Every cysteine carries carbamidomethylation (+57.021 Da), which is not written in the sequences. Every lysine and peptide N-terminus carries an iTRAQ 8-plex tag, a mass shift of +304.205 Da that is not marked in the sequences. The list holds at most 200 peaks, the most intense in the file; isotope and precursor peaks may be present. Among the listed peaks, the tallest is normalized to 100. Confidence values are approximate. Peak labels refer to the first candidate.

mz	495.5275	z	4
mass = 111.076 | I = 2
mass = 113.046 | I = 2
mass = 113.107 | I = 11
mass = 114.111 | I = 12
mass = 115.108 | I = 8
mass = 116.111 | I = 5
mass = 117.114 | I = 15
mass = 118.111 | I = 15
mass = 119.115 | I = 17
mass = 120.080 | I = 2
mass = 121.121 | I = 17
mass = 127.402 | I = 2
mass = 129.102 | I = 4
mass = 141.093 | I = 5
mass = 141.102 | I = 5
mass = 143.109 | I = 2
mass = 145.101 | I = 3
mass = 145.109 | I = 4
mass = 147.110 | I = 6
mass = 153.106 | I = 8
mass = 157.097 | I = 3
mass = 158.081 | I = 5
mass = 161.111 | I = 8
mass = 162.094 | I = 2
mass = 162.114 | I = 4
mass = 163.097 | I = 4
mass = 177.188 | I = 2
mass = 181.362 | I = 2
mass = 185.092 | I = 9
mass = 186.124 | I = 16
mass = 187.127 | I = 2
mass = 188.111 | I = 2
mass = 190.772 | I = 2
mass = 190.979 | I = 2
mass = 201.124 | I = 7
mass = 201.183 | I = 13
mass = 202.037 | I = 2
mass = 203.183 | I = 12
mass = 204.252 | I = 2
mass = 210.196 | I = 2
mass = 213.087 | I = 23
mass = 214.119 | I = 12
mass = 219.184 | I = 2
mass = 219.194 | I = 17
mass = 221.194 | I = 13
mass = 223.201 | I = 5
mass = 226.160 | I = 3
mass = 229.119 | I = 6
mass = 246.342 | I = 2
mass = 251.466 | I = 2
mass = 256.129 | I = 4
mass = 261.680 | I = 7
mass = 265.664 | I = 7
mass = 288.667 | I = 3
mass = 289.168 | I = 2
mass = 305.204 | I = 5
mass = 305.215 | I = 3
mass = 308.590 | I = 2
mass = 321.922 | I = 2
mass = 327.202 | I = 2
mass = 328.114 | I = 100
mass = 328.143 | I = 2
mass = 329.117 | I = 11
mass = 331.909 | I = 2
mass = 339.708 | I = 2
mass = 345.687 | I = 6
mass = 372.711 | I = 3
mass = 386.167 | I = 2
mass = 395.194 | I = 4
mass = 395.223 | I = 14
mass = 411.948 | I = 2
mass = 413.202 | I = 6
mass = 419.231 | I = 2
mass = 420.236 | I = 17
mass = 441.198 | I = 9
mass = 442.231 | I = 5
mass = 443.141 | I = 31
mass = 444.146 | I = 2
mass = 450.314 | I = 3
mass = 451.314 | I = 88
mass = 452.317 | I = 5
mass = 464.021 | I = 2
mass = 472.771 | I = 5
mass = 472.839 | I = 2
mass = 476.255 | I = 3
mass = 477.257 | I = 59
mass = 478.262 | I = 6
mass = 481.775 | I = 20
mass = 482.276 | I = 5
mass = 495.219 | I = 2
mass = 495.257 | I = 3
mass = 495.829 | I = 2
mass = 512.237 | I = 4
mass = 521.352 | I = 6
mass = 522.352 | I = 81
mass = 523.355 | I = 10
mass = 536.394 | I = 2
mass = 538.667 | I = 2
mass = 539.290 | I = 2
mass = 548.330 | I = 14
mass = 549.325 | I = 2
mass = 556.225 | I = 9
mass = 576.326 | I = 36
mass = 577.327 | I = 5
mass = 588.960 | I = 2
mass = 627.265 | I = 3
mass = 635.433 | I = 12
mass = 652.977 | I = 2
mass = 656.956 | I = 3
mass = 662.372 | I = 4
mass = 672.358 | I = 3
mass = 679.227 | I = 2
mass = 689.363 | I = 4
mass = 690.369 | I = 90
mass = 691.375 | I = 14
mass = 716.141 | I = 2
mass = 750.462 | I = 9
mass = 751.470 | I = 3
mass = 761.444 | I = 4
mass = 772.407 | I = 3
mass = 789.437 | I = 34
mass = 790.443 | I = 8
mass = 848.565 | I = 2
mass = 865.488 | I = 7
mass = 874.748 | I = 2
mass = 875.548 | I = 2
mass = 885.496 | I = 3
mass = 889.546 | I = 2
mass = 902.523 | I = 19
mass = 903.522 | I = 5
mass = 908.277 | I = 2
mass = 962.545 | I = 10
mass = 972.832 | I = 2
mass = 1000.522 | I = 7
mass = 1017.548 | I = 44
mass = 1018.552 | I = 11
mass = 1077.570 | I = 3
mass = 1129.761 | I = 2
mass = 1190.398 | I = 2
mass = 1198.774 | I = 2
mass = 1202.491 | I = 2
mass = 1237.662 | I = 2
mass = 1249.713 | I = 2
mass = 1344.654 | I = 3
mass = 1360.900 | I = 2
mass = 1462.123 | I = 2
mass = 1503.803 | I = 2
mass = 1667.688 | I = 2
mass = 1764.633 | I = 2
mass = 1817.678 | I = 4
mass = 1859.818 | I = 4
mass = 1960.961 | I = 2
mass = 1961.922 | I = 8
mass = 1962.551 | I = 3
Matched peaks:
451.314: y1
226.160: y1++
522.352: y2
261.680: y2++
635.433: y3
750.462: y4
865.488: y5
962.545: y6
481.775: y6++
1077.570: y7
539.290: y7++
420.236: b1
477.257: b2
576.326: b3
690.369: b4
789.437: b5
902.523: b6
1017.548: b7
1344.654: b10
472.771: y6-H2O++
672.358: b4-H2O
772.407: b5-NH3
885.496: b6-NH3
1000.522: b7-NH3
548.330: a3
662.372: a4
761.444: a5
129.102: internal GV-CO
157.097: internal GV
185.092: internal DP-CO
186.124: internal VN-CO
201.124: internal LD-CO
213.087: internal DP
214.119: internal VN
229.119: internal LD
327.202: internal NVL
328.114: internal DPD
441.198: internal LDPD
442.231: internal NVLD
443.141: internal DPDD
512.237: internal PDDLA
305.215: intact tag
113.107: tag reporter
114.111: tag reporter
115.108: tag reporter
116.111: tag reporter
117.114: tag reporter
118.111: tag reporter
119.115: tag reporter
121.121: tag reporter
187.127: internal VN-CO isotope
329.117: internal DPD isotope
444.146: internal DPDD isotope
452.317: y1 isotope
478.262: b2 isotope
482.276: y6++ isotope
523.355: y2 isotope
549.325: a3 isotope
577.327: b3 isotope
691.375: b4 isotope
751.470: y4 isotope
790.443: b5 isotope
903.522: b6 isotope
1018.552: b7 isotope
ID: DGVNVLDPDDLAK
Reliability: almost certain, 99%
Molecular formula: C72[13C]14H143N21[15N]2O29 | Error: -1.2 ppm | Matched intensity: 76% | Observed mass: 1978.081 Da | Stretches of unproven order: none

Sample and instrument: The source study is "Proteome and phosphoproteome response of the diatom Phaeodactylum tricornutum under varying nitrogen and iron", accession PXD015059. Sample source (organism): Phaeodactylum tricornutum. Sample conditions: material: cells; fraction: fraction 1. The instrument used was LTQ Orbitrap Velos.